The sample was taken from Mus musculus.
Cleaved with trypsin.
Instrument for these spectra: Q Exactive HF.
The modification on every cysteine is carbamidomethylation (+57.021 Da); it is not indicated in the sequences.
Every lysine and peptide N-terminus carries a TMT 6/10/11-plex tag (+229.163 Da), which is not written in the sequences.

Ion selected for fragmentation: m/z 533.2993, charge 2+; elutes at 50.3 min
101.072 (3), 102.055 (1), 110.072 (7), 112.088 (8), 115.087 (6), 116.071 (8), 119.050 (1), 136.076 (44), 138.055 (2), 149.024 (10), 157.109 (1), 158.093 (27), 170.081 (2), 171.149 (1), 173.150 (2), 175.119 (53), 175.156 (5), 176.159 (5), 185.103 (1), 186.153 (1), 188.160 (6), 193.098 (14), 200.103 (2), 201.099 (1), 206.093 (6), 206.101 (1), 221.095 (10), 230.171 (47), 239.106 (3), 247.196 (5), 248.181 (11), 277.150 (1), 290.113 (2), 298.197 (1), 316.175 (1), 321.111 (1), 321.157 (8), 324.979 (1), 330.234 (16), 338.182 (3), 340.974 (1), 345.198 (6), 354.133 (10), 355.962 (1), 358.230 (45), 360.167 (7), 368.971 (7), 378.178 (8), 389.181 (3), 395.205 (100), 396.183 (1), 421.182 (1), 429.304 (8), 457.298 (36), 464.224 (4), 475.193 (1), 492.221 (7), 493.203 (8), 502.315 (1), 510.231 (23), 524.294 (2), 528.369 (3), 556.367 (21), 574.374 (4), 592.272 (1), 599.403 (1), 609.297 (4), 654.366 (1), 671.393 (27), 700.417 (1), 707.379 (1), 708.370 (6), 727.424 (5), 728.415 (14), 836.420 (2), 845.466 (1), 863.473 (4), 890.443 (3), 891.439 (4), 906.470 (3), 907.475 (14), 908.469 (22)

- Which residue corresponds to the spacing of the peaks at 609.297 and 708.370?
  Gap 99.073: valine (V), residue mass 99.068.

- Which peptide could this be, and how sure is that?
  QVVN[Deamidated]GYR
Conf.: 99%

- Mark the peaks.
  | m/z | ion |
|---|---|
| 175.119 | y1 |
| 338.182 | y2 |
| 395.205 | y3 |
| 510.231 | y4 |
| 609.297 | y5 |
| 708.370 | y6 |
| 358.230 | b1 |
| 457.298 | b2 |
| 556.367 | b3 |
| 671.393 | b4 |
| 728.415 | b5 |
| 157.109 | y1-H2O |
| 158.093 | y1-NH3 |
| 321.157 | y2-NH3 |
| 378.178 | y3-NH3 |
| 492.221 | y4-H2O |
| 493.203 | y4-NH3 |
| 592.272 | y5-NH3 |
| 654.366 | b4-NH3 |
| 330.234 | a1 |
| 429.304 | a2 |
| 528.369 | a3 |
| 700.417 | a5 |
| 524.294 | p-H2O²⁺ |
| 101.072 | immonium Q |
| 112.088 | immonium R-NH3 |
| 136.076 | immonium Y |
| 230.171 | cleaved tag |